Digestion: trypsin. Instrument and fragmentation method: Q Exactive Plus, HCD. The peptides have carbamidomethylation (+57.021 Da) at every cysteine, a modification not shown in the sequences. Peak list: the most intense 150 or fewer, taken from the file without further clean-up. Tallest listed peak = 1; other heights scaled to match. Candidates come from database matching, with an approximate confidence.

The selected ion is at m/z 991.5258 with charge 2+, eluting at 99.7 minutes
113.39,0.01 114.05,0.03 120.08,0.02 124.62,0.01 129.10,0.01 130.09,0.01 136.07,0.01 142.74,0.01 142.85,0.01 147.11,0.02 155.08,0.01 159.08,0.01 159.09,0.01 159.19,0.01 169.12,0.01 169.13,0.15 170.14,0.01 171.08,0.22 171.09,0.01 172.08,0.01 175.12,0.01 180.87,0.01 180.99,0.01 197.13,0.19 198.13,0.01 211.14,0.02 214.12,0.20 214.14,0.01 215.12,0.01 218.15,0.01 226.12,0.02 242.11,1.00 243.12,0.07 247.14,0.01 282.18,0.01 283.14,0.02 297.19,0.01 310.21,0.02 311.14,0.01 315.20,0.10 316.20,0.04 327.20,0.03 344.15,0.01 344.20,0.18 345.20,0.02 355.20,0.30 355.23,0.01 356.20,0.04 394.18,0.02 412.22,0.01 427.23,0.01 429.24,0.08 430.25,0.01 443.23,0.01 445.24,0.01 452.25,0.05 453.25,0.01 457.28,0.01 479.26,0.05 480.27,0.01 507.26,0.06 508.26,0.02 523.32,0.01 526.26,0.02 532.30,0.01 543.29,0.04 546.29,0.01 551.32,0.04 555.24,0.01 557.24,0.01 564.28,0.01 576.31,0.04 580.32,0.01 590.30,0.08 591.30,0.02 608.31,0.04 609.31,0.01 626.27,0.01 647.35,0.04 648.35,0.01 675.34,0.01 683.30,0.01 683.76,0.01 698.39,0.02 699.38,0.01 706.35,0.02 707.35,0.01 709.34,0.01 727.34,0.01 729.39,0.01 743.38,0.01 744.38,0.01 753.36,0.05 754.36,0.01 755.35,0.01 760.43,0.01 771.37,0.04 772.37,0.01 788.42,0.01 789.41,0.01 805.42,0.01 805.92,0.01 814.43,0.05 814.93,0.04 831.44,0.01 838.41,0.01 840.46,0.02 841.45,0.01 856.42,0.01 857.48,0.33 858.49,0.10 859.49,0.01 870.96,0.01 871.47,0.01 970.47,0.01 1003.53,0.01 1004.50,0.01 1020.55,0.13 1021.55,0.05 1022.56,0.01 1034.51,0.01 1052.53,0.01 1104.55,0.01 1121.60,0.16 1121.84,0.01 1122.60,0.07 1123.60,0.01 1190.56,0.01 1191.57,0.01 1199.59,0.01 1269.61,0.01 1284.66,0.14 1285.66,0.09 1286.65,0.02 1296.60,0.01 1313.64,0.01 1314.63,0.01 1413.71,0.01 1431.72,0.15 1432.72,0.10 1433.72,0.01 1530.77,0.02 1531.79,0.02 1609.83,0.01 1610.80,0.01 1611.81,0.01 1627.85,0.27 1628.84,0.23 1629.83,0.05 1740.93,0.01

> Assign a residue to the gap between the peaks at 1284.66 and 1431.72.
Gap 147.06: phenylalanine (F), residue mass 147.07.

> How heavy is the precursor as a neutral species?
The expression (m/z − 1.00728) × 2 evaluates to 1981.037 Da.

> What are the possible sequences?
(ac)-AGALPVFYTYPLAFNPAK
Assignment confidence: 99%
Not ruled out: nothing close

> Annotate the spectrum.
b1 = 114.05 | imm. F = 120.08 | y1-H2O = 129.10 | y1-NH3 = 130.09 | imm. Y = 136.07 | y1 = 147.11 | int(PV-CO) = 169.13 | int(PV-CO)+i = 170.14 | b2 = 171.08 | b2+i = 172.08 | int(PV) = 197.13 | int(PV)+i = 198.13 | int(LP) = 211.14 | a3 = 214.12 | a3+i = 215.12 | y2 = 218.15 | b3 = 242.11 | b3+i = 243.12 | int(VF) = 247.14 | int(ALP) = 282.18 | int(FY-CO) = 283.14 | y3-H2O = 297.19 | int(LPV) = 310.21 | int(FY) = 311.14 | y3 = 315.20 | y3+i = 316.20 | a4 = 327.20 | int(PVF) = 344.20 | int(PVF)+i = 345.20 | b4 = 355.20 | b4+i = 356.20 | y4-NH3 = 412.22 | y4 = 429.24 | y4+i = 430.25 | int(YPLA) = 445.24 | b5 = 452.25 | b5+i = 453.25 | int(PVFY) = 507.26 | int(PVFY)+i = 508.26 | a6 = 523.32 | int(PLAFN) = 543.29 | b6 = 551.32 | y5 = 576.31 | int(PVFYT) = 608.31 | int(PVFYT)+i = 609.31 | y6 = 647.35 | y6+i = 648.35 | b7 = 698.39 | y7 = 760.43 | int(PVFYTY) = 771.37 | y14-H2O²⁺ = 805.42 | y14-H2O²⁺+i = 805.92 | y14²⁺ = 814.43 | y14²⁺+i = 814.93 | y8-NH3 = 840.46 | y8-NH3+i = 841.45 | y8 = 857.48 | y8+i = 858.49 | y8+2i = 859.49 | y9-NH3 = 1003.53 | y9 = 1020.55 | y9+i = 1021.55 | y10 = 1121.60 | y10+i = 1122.60 | y10+2i = 1123.60 | y11 = 1284.66 | y11+i = 1285.66 | y12-H2O = 1413.71 | y12 = 1431.72 | y12+i = 1432.72 | y12+2i = 1433.72 | y14-H2O = 1609.83 | y14 = 1627.85 | y14+i = 1628.84 | y15 = 1740.93

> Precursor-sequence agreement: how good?
With a calculated m/z of 991.5247, the error comes to +1.1 ppm.